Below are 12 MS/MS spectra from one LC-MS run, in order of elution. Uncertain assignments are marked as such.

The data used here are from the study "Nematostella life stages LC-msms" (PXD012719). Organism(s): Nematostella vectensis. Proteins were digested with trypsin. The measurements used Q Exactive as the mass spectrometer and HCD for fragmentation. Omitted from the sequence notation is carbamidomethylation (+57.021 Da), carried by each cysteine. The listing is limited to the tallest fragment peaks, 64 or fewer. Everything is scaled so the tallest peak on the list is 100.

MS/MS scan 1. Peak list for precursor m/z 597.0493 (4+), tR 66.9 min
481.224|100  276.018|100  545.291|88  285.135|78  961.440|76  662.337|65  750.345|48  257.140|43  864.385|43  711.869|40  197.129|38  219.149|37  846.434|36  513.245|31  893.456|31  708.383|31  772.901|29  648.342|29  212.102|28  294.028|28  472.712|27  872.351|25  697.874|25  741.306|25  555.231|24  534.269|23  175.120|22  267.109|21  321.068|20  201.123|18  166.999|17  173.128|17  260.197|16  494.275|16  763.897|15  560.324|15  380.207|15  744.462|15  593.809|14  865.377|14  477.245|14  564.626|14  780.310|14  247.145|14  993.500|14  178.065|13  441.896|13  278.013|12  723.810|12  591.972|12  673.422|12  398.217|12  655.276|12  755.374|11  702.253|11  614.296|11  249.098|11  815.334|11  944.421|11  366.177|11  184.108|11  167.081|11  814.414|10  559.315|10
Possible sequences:
  HFLDTTTLKEHVPNSECNIK selected as M+2: 99%
Elemental formula: C103H163N29O34S | Calculated mass: 2382.1638 Da | Order taken from the database: H1-F2, T6-E10, S15-E16, C17-N18, I19-K20
Assigned peaks:
184.108,PN-CO internal
197.129,VP internal
212.102,PN internal
249.098,EH-H2O internal
257.140,a(2)
260.197,y(2)
267.109,EH internal
285.135,b(2)
366.177,EHV internal
380.207,b(3)-H2O
398.217,b(3)
441.896,b(11)³⁺
472.712,y(8)-NH3²⁺
481.224,y(8)²⁺
494.275,KEHV internal
513.245,b(4)
534.269,y(4)
593.809,b(10)²⁺
614.296,b(5)
662.337,b(11)²⁺
702.253,PNSECN internal
711.869,b(12)²⁺
750.345,y(6)
864.385,y(7)
944.421,y(8)-NH3
961.440,y(8)

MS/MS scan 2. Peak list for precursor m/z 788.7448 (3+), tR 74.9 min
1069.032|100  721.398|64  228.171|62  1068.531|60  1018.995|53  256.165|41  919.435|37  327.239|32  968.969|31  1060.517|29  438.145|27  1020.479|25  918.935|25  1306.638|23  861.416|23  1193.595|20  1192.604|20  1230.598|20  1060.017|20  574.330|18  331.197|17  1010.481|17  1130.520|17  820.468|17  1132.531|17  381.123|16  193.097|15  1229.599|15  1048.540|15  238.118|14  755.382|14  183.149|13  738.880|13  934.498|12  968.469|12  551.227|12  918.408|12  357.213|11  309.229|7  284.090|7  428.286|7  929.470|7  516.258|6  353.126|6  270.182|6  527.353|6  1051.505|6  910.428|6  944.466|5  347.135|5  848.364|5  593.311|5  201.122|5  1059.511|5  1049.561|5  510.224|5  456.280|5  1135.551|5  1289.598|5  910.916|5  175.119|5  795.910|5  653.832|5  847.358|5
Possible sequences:
  VKVTVDMNGLNGSNNVFSRPSK selected as M+1: 99%
Elemental formula: C100H167N31O33S | Calculated mass: 2362.2063 Da | Order taken from the database: G9-L10, G12-S13, S18-R19, P20-K22
Assigned peaks:
201.122,VT internal
228.171,b(2)
309.229,b(3)-H2O
327.239,b(3)
331.197,y(3)
428.286,b(4)
527.353,b(5)
574.330,y(5)
653.832,y(12)²⁺
721.398,y(6)
738.880,y(14)²⁺
755.382,y(21)³⁺
795.910,y(15)²⁺
820.468,y(7)
861.416,y(16)²⁺
910.428,y(17)-NH3²⁺
918.935,y(17)²⁺
919.435,y(17)²⁺ 13C
934.498,y(8)
968.469,y(18)²⁺
968.969,y(18)²⁺ 13C
1010.481,y(19)-NH3²⁺
1018.995,y(19)²⁺
1048.540,y(9)
1059.511,y(20)-H2O²⁺
1060.017,y(20)-NH3²⁺
1060.517,y(20)-NH3²⁺ 13C
1068.531,y(20)²⁺
1069.032,y(20)²⁺ 13C
1192.604,y(11)
1306.638,y(12)

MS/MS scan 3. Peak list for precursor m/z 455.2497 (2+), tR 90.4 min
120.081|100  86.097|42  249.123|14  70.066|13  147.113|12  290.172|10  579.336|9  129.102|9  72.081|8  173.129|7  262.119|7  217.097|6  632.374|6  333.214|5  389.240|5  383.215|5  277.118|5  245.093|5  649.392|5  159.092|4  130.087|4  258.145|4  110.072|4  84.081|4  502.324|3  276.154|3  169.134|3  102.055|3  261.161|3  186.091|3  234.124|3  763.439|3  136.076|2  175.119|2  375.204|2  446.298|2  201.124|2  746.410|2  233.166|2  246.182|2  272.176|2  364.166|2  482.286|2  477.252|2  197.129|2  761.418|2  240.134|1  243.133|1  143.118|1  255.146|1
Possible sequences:
  FEWLSVK selected as M+1: 95%
Elemental formula: C45H65N9O11 | Calculated mass: 907.4804 Da | Order taken from the database: none
Assigned peaks:
72.081,immonium V
84.081,immonium K-NH3
86.097,immonium L/I
102.055,immonium E
120.081,immonium F
129.102,y(1)-H2O
130.087,y(1)-NH3
147.113,y(1)
159.092,immonium W
173.129,LS-CO internal
201.124,LS internal
246.182,y(2)
249.123,a(2)
277.118,b(2)
333.214,y(3)
446.298,y(4)
632.374,y(5)
761.418,y(6)

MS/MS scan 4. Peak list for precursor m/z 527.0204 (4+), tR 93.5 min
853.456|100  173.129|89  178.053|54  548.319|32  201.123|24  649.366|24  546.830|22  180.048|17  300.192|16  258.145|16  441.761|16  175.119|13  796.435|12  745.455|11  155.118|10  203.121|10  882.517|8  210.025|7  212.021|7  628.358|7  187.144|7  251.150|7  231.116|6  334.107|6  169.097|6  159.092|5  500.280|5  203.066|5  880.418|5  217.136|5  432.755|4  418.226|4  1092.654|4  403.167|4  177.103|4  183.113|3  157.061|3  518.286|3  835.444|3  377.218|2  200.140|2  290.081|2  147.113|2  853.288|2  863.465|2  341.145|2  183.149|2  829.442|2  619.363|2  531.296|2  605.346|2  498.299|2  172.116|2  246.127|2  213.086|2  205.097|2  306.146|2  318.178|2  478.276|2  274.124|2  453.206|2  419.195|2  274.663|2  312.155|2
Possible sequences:
  SDMLCELYPIHSEILKR selected as M+1: 99%
Elemental formula: C92H150N24O28S2 | Calculated mass: 2103.0493 Da | Order taken from the database: S1-D2, C5-L7, S12-K16
Assigned peaks:
175.119,y(1)
200.140,y(3)-NH3²⁺
203.066,b(2)
334.107,b(3)
432.755,y(7)-H2O²⁺
441.761,y(7)²⁺
498.299,y(8)²⁺
546.830,y(9)²⁺
619.363,y(10)-H2O²⁺
628.358,y(10)²⁺
745.455,y(6)
829.442,y(13)²⁺
882.517,y(7)
1092.654,y(9)

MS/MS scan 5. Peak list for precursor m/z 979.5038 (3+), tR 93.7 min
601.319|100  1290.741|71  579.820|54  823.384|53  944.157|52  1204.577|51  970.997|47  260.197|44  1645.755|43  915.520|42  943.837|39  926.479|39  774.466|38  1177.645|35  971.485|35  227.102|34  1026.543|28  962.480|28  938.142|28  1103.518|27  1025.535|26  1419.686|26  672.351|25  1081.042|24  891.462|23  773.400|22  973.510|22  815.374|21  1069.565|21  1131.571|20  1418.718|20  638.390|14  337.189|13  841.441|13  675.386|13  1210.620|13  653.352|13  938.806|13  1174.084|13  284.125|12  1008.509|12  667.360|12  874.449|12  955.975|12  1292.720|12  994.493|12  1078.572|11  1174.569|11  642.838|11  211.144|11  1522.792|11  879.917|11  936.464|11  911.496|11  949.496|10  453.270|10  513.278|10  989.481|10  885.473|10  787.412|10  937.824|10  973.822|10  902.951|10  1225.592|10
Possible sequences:
  KFQLASVSSPSIEFECGGHVVNSTIIK selected as M+2: 45%
  KFQ[+0.9840]LASVSSPSIEFECGGHVVNSTIIK selected as M+1: 10%
Assigned peaks, assuming the first:
260.197,y(2)
642.838,y(12)²⁺
675.386,b(6)
774.466,b(7)
936.464,y(17)-H2O²⁺
1081.042,b(20)²⁺
1174.084,y(22)²⁺

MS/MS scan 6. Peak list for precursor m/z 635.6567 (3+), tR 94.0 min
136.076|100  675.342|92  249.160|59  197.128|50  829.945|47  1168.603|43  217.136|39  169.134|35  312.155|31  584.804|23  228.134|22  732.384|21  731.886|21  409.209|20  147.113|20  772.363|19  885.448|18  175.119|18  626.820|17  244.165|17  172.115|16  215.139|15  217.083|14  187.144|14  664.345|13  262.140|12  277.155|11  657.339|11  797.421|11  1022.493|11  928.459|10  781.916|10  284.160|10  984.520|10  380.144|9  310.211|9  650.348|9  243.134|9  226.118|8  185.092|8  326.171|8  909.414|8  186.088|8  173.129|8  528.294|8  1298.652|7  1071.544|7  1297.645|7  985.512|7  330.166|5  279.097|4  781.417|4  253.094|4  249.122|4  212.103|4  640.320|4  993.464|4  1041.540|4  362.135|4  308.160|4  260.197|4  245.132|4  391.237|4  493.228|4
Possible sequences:
  LYDTIEPSVIDEHMLK selected as M+2: 99%
Elemental formula: C85H135N19O28S | Calculated mass: 1901.9445 Da | Order taken from the database: L1-Y2, D3-T4
Assigned peaks:
136.076,immonium Y
147.113,y(1)
249.160,a(2)
260.197,y(2)
277.155,b(2)
284.160,PSV internal
312.155,DTI-H2O internal
330.166,DTI internal
362.135,YDT-H2O internal
380.144,YDT internal
391.237,y(3)
493.228,b(4)
528.294,y(4)
584.804,y(10)²⁺
657.339,y(5)
772.363,y(6)
885.448,y(7)
984.520,y(8)
1071.544,y(9)
1168.603,y(10)
1297.645,y(11)
1298.652,y(11) 13C

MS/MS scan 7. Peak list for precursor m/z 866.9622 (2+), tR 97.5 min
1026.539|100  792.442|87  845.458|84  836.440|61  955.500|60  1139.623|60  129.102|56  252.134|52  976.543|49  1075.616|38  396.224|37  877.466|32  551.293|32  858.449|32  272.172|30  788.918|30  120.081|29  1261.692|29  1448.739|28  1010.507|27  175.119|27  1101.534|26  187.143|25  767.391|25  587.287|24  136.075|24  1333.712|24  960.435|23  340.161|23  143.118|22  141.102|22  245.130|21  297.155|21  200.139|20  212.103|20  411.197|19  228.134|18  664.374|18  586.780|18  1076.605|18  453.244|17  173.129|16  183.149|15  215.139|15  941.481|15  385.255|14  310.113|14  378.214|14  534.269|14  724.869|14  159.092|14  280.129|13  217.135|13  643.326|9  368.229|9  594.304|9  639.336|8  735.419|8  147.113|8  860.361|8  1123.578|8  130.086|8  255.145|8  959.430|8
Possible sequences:
  [+43.0058]-LKDGHLAYPYFIPR: 90%
Elemental formula: C83H121N21O20 | Calculated mass: 1731.9097 Da | Order taken from the database: G4-H5, P9-F11
Assigned peaks:
120.081,immonium F
129.102,a(1)
136.075,immonium Y
175.119,y(1)
255.145,y(2)-NH3
272.172,y(2)
310.113,DGH internal
368.229,y(3)-NH3
385.255,y(3)
594.304,b(5)
724.869,y(12)²⁺
788.918,y(13)²⁺
792.442,y(6)
858.449,prec-NH3²⁺
941.481,b(8)
955.500,y(7)
1026.539,y(8)
1139.623,y(9)
1333.712,y(11)
1448.739,y(12)

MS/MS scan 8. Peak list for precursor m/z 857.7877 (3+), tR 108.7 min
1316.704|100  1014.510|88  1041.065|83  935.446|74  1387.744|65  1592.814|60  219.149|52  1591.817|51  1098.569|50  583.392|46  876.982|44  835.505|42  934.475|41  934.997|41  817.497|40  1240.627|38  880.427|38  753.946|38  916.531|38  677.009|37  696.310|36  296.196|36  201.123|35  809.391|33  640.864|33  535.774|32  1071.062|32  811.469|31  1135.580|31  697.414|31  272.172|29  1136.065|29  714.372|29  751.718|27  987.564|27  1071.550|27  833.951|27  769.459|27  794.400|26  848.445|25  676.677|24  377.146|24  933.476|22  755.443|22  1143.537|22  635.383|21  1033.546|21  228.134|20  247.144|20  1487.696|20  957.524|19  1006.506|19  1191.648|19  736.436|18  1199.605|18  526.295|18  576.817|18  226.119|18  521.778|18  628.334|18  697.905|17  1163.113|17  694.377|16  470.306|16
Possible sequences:
  FVKPAFDQHIAPTMAFADIVVPR selected as M+1: 98%
Elemental formula: C121H184N30O30S | Calculated mass: 2569.3515 Da | Order taken from the database: F1-V2, P4-Q8, P12-M14, A17-D18, P22-R23
Assigned peaks:
219.149,a(2)
228.134,b(4)-NH3²⁺
247.144,b(2)
272.172,y(2)
296.196,VVP internal
470.306,y(4)
535.774,b(9)²⁺
583.392,y(5)
694.377,y(13)²⁺
696.310,PAFDQH internal
769.459,y(7)
916.531,y(8)
933.476,b(8)
934.475,b(8) 13C
987.564,y(9)
1098.569,y(20)²⁺
1316.704,y(12)
1387.744,y(13)

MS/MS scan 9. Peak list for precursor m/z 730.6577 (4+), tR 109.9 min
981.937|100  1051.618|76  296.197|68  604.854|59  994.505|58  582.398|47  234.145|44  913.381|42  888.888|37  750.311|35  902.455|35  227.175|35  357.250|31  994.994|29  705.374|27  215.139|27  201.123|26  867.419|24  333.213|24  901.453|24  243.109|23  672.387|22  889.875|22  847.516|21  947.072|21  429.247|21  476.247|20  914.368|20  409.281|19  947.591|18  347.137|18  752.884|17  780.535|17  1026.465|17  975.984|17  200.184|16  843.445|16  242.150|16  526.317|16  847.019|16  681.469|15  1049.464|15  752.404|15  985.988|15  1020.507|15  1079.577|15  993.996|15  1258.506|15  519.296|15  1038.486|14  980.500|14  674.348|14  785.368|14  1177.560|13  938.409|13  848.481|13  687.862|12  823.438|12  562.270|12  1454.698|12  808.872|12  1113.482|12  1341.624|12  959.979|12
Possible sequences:
  RMFEGEYLSLDLLDKTGAVVVPKPIK selected as M+1: 90%
Elemental formula: C134H220N32O38S | Calculated mass: 2917.5987 Da | Order taken from the database: R1-E6, S9-L10, L13-A18, P22-K23, P24-K26
Assigned peaks:
357.250,y(3)
582.398,y(5)
681.469,y(6)
750.311,b(6)
780.535,y(7)
847.019,y(16)²⁺
847.516,y(16)²⁺ 13C
913.381,b(7)
947.072,y(18)²⁺
975.984,b(17)-H2O²⁺
1020.507,b(18)²⁺
1026.465,b(8)
1341.624,b(11)
1454.698,b(12)

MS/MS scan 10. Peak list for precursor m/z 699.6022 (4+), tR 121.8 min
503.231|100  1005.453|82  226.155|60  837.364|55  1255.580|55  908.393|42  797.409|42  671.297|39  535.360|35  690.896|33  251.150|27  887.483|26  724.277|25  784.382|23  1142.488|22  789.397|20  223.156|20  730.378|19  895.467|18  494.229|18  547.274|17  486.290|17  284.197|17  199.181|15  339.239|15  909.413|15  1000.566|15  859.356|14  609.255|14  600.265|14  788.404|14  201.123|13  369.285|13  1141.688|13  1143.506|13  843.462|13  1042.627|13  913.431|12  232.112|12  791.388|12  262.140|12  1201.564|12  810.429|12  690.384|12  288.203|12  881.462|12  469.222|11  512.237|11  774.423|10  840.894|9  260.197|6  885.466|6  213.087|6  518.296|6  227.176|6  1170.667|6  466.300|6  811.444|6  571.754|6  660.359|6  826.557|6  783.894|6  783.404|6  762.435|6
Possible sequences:
  HLSMMALENDLPKLPVPALDDTMDK selected as M+1: 99%
Elemental formula: C121H200N30O39S3 | Calculated mass: 2793.3751 Da | Order taken from the database: H1-L2, S3-M4, N9-D10, P12-L14, P15-V16, T22-M23, D24-K25
Assigned peaks:
201.123,LS internal
223.156,a(2)
226.155,PK internal
251.150,b(2)
262.140,y(2)
339.239,LPK internal
469.222,b(4)
494.229,y(4)
503.231,y(9)²⁺
512.237,PALDD internal
535.360,PKLPV internal
571.754,b(10)²⁺
600.265,b(5)
609.255,y(5)
671.297,b(6)
724.277,y(6)
784.382,b(7)
788.404,b(14)-H2O²⁺
797.409,b(14)²⁺
837.364,y(7)
895.467,b(16)²⁺
908.393,y(8)
913.431,b(8)
1005.453,y(9)
1142.488,b(10)
1201.564,y(11)
1255.580,b(11)

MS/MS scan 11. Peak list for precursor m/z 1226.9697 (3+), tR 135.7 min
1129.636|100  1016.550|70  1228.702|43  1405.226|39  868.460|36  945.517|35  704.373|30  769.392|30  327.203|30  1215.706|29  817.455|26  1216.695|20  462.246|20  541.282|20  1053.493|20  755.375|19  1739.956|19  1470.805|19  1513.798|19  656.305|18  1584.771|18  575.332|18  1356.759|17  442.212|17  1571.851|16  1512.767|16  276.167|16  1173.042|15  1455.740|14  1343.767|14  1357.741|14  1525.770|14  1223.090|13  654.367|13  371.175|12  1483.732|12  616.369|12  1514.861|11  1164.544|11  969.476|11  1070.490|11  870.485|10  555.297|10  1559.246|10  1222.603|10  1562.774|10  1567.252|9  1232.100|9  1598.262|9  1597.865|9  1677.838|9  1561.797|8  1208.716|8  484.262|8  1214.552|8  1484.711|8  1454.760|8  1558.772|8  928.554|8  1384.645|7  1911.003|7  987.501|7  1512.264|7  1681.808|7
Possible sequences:
  IPLCAVDVPSGWDVEKGNPEGIQPEFLISLTAPK selected as M+2: 90%
Elemental formula: C167H262N40O51S | Calculated mass: 3675.8858 Da | Order taken from the database: I1-C4, P9-K16, G17-N18, P19-I22, P24-I28, S29-K34
Assigned peaks:
371.175,PLC internal
442.212,PLCA internal
484.262,b(4)
541.282,PLCAV internal
555.297,b(5)
616.369,y(6)
654.367,b(6)
656.305,PLCAVD internal
769.392,b(7)
868.460,b(8)
870.485,y(16)²⁺
969.476,b(18)²⁺
1215.706,y(11)
1222.603,b(23)-H2O²⁺
1223.090,b(23)-NH3²⁺
1343.767,y(12)
1405.226,y(26)²⁺
1454.760,y(27)²⁺
1512.264,y(28)²⁺
1512.767,y(28)²⁺ 13C
1561.797,y(29)²⁺
1739.956,y(16)
1911.003,y(18)

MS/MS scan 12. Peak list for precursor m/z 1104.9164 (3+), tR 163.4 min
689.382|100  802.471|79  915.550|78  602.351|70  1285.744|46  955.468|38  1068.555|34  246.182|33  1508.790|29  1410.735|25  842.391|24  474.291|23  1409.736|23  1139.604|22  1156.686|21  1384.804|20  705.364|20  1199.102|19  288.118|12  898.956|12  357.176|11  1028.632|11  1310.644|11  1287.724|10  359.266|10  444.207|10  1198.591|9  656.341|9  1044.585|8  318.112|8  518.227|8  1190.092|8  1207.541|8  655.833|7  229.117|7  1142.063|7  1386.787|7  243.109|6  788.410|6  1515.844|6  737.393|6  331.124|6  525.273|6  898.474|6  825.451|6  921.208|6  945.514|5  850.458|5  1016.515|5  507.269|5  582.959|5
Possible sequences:
  SMFPEHIIIAGNVVTGEMVEQLILSGADIVK selected as M+2: 99%
Elemental formula: C148H244N36O45S2 | Calculated mass: 3309.7353 Da | Order taken from the database: S1-I7, G11-N12, T15-E17, G26-A27, V30-K31
Assigned peaks:
229.117,VE internal
243.109,AGN internal
246.182,y(2)
288.118,TGE internal
318.112,GEM internal
331.124,SGAD internal
357.176,VEQ internal
359.266,y(3)
474.291,y(4)
602.351,y(6)
655.833,b(12)²⁺
689.382,y(7)
705.364,b(13)²⁺
802.471,y(8)
842.391,b(7)
915.550,y(9)
955.468,b(8)
1028.632,y(10)
1068.555,b(9)
1139.604,b(10)
1142.063,b(21)²⁺
1156.686,y(11)
1190.092,b(22)-NH3²⁺
1198.591,b(22)²⁺
1199.102,b(22)²⁺ 13C
1285.744,y(12)
1310.644,b(12)
1384.804,y(13)
1409.736,b(13)
1410.735,b(27)-NH3²⁺
1508.790,b(14)
1515.844,y(14)